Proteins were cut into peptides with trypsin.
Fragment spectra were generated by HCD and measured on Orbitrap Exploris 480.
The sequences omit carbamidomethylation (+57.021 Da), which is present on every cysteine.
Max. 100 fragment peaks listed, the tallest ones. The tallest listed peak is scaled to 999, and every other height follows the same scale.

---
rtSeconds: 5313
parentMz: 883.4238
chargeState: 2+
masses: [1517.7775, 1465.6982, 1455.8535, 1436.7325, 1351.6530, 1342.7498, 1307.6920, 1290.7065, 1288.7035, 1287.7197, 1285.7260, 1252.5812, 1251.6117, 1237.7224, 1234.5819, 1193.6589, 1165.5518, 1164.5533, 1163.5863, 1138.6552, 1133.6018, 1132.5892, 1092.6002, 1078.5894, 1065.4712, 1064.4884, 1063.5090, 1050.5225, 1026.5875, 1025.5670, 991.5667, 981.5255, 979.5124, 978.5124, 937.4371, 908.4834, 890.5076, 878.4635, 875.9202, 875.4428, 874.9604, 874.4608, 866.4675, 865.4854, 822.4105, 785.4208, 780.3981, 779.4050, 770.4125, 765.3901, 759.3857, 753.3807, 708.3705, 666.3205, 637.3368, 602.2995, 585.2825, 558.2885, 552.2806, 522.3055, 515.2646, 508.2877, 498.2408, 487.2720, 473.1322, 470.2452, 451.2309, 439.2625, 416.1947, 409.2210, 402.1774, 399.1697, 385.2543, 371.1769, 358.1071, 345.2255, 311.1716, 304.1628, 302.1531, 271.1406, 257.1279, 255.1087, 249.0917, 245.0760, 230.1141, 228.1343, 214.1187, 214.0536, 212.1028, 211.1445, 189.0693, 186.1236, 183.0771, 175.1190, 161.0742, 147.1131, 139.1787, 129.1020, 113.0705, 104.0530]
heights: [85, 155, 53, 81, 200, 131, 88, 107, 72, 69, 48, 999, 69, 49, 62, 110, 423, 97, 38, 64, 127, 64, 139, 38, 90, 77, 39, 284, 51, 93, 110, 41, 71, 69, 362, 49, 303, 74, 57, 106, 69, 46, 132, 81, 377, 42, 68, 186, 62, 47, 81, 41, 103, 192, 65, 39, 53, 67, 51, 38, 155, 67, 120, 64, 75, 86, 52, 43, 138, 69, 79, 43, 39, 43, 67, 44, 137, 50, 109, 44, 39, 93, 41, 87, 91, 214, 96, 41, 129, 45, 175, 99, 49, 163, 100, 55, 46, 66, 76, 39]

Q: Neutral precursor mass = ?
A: Using (m/z − 1.00728) × 2, the mass is 1764.833 Da.

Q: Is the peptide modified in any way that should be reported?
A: None.

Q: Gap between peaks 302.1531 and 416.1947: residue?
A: The difference is 114.0416, which corresponds to asparagine (N), residue mass 114.0429.

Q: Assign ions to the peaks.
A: 175.1190 y1 +R, 304.1628 y2 +E, 451.2309 y3 +F, 552.2806 y4 +T, 666.3205 y5 +N, 765.3901 y6 +V, 822.4105 y7 +G, 1164.5533 y10 +DLN, 189.0693 b2 +GM, 302.1531 b3 +L, 416.1947 b4 +N, 515.2646 b5 +V, 602.2995 b6 +S, 1234.5819 y11-NH3, 780.3981 y14-H2O^2, 399.1697 b4-NH3, 498.2408 b5-NH3, 161.0742 a2, 487.2720 a5, 271.1406 internal-NGV, 104.0530 imm(M)

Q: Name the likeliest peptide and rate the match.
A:
#1 GMLNVSDLNGVNTFER, probability 0.90